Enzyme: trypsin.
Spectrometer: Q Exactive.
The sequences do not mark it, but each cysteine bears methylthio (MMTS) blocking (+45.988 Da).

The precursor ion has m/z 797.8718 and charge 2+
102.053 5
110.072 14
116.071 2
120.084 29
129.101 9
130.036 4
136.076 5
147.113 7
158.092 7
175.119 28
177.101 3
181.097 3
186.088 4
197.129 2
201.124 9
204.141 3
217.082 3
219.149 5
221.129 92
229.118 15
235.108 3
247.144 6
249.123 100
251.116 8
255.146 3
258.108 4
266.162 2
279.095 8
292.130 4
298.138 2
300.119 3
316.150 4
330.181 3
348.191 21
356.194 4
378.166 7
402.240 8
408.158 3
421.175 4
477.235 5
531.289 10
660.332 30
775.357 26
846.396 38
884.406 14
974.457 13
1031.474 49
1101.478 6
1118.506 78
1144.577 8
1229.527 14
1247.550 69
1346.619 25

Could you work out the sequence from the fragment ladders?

Since the precursor at m/z 797.8718 has charge 2+, its neutral mass is 1593.729 Da.

The y ions, taken from the C-terminus, build up from water plus a proton (19.018):
y1 175.119: +156.101 = R
y 531.289: +356.170 = an unassigned stretch
y 660.332: +129.043 = E
y 775.357: +115.025 = D
y 846.396: +71.039 = A
y 974.457: +128.061 = Q
y 1031.474: +57.017 = G
y 1118.506: +87.032 = S
y 1247.550: +129.044 = E
y 1346.619: +99.069 = V
Delta (MH+ - last y): 248.12 = a gap that fits F + T (order open)

Take a proton (1.007) as the start and read the b series from the N-terminus:
b2 249.123: +248.116 = a gap that fits F + T (order open)
b3 348.191: +99.068 = V
b4 477.235: +129.044 = E

What the steps support is (248.116 Da)VESGQADE(356.170 Da)R; they leave the rest open.

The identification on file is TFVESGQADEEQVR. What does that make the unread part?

Gap 248.116 -> TF (248.116)
Gap 356.170 -> EQV (356.170)
Whole peptide: calculated 1593.727 Da, measured 1593.729.

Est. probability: 0.99
Peak annotations: 175.119 = y1, 531.289 = y4, 660.332 = y5, 775.357 = y6, 846.396 = y7, 974.457 = y8, 1031.474 = y9, 1118.506 = y10, 1247.550 = y11, 1346.619 = y12, 249.123 = b2, 348.191 = b3, 477.235 = b4, 158.092 = y1-NH3, 1101.478 = y10-NH3, 330.181 = b3-H2O, 221.129 = a2, 186.088 = internal GQ, 201.124 = internal VE-CO, 217.082 = internal ES, 219.149 = internal FV-CO, 229.118 = internal VE, 247.144 = internal FV, 258.108 = internal EQ, 298.138 = internal VES-H2O, 316.150 = internal VES